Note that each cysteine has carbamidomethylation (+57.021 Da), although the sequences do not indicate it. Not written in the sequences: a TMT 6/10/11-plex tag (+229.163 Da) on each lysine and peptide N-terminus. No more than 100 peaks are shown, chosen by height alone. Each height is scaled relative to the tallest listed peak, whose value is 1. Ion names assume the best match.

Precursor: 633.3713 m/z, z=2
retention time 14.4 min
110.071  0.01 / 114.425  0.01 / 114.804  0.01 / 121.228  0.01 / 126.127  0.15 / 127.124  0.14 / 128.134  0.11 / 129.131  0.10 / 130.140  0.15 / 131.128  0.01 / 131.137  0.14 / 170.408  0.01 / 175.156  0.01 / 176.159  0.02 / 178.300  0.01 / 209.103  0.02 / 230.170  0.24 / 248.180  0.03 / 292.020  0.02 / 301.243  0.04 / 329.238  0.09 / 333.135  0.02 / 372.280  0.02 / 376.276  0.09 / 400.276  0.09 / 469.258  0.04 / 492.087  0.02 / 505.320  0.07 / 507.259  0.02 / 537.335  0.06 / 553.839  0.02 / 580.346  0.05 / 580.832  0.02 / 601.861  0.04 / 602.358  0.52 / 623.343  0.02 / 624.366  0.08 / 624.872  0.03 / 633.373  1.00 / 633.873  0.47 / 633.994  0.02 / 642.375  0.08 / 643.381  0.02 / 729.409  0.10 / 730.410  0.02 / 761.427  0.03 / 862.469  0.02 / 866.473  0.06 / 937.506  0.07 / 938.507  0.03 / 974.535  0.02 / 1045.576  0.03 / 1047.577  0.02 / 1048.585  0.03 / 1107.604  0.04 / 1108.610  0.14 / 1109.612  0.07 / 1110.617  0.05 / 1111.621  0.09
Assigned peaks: {"110.071": "immonium H", "126.127": "tag reporter", "127.124": "tag reporter", "128.134": "tag reporter", "129.131": "tag reporter", "130.140": "tag reporter", "131.137": "tag reporter", "230.170": "whole tag", "301.243": "a1", "329.238": "b1", "372.280": "a2", "376.276": "y1", "400.276": "b2", "469.258": "y6 2+", "505.320": "y2", "537.335": "b3", "624.366": "b4", "633.373": "precursor 2+", "633.873": "precursor 2+ isotope", "642.375": "y3", "643.381": "y3 isotope", "729.409": "y4", "730.410": "y4 isotope", "761.427": "b5", "866.473": "y5", "937.506": "y6", "938.507": "y6 isotope"}
Putative peptide: VAHSHEK, 99%
Mods: only the fixed ones; Bond coverage: 6 of 6; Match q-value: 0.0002; Protein: Elongin-A (Eloa, Q8CB77); Organism: Mus musculus

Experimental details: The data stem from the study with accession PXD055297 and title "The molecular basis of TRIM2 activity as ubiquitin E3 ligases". Species listed for the study: Homo sapiens and Mus musculus. Sample details: method: TMT isobaric labelling, high pH reversed-phase fractionation, nanoLC-MS/MS DDA; fraction: fraction 10. The sample was digested using trypsin. Fragmented by HCD.